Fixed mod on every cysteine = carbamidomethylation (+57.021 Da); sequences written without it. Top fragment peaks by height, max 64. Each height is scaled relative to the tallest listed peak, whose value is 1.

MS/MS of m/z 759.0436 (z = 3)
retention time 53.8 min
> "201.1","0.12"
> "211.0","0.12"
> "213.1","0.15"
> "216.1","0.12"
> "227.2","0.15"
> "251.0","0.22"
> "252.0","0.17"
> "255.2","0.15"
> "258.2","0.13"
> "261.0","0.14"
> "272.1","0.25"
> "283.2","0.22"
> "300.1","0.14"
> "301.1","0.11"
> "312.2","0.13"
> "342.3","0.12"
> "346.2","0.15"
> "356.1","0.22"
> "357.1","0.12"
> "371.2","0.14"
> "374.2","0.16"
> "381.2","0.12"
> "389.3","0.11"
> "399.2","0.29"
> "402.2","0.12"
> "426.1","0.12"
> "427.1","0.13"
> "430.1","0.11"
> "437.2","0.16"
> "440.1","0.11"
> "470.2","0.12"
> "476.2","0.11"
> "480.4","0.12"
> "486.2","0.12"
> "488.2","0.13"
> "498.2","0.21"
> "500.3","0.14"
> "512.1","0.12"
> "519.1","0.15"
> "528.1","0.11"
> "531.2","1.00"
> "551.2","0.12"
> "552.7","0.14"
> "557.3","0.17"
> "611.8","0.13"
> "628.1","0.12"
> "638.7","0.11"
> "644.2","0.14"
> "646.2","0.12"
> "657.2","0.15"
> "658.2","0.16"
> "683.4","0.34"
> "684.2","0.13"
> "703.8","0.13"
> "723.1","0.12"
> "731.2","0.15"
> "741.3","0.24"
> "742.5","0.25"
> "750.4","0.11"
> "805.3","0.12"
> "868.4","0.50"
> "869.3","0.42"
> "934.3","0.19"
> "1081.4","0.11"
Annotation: 312.2 (y2 +HR) | 557.3 (y4 +NM) | 658.2 (y5 +T) | 868.4 (y7 +PI) | 683.4 (y12++) | 531.2 (y14+++ +LI) | 374.2 (b3 +EED) | 356.1 (b3-H2O) | 519.1 (b4-H2O)
What it could be:
- EEDYFLIPTAEVPITNMHR (high)
Mods: none
Elemental formula: C102H155N25O32S
Matched intensity: 26%
Cleavages seen: 7 of 18
Measured neutral mass: 2274.109 Da
Order not fixed by the main ion series: E1-D3, Y4-F5, P8-V12, P13-I14, N16-M17, H18-R19

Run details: This sample is of Bacillus subtilis subsp. subtilis NCIB 3610 = ATCC 6051 = DSM 10 origin. Conditions of this sample: strain: NCIB 3610; material: pellicle biofilm cells; time: 28 h. Protein digestion was performed with trypsin. Acquired with HCD fragmentation. MS2 resolution: low (0.5 m/z tolerance).